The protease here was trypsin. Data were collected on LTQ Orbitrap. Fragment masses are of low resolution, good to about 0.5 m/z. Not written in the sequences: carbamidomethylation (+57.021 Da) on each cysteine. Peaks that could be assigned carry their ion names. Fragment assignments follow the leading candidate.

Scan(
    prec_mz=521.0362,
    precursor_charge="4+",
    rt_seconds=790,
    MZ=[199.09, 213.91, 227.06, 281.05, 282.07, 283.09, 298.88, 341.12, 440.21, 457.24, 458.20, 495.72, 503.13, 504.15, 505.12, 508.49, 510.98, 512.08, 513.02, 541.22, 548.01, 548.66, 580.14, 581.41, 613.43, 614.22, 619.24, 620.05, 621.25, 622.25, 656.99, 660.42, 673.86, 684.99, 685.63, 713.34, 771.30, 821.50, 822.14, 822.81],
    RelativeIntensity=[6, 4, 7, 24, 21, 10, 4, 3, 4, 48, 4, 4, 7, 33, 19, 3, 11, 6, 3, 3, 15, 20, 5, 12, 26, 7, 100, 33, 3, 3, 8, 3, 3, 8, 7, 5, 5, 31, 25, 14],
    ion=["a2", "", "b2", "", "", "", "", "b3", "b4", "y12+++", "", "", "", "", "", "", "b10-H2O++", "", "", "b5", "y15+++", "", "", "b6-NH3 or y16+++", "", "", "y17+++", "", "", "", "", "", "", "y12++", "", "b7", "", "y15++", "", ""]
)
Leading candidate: IINVTGDPIDERGPIKTDK
How sure: confident
Monoisotopic mass: 2080.1164 Da | Mass error: -0.4 ppm | Matched intensity: 45% | Bonds covered: 5 of 18 | Source protein: ATP synthase subunit beta (LEL_05987, A0A168GC89) | Protein positions: 132-150